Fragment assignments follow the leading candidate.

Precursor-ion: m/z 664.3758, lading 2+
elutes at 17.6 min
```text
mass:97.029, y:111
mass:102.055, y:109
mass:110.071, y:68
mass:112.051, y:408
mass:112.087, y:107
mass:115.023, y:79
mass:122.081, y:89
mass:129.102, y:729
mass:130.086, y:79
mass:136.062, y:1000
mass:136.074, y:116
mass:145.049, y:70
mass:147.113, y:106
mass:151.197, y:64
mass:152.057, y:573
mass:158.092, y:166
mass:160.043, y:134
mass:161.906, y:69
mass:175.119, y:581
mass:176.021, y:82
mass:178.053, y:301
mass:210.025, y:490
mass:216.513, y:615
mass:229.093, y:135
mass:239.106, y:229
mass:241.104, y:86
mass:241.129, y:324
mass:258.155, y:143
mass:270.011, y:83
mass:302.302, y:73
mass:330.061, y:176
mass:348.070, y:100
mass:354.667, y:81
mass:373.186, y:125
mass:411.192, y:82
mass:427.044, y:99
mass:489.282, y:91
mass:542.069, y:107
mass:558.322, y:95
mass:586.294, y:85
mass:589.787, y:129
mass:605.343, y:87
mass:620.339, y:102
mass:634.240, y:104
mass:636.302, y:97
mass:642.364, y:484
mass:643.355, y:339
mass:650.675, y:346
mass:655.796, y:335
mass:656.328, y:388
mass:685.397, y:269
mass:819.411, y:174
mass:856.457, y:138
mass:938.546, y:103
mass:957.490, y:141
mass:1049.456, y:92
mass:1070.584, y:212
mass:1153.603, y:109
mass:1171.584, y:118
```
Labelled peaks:
175.119  y1 +R
489.282  y4 +VTN
685.397  y6 +PV
856.457  y8 +GN
1070.584  y10 +IT
258.155  b2 +TR
643.355  b6
938.546  b9 +PVV
158.092  y1-NH3
373.186  y3-NH3
605.343  y11-NH3 2+
241.129  b2-NH3
112.087  immonium R-NH3
Proposed peptide: TRITGNPVVTNR
Posterior probability: 99%
PTMs: none
Formula: C55H98N20O18
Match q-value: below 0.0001
Species: Homo sapiens
Precursor neutral mass: 1326.737 Da
Order not fixed by the main ion series: T1-R2, I3-T4, G5-N6, P7-V8, T10-N11

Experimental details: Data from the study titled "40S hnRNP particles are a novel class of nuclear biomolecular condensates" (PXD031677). The sample analysed here came from Homo sapiens. Cleavage enzyme: trypsin.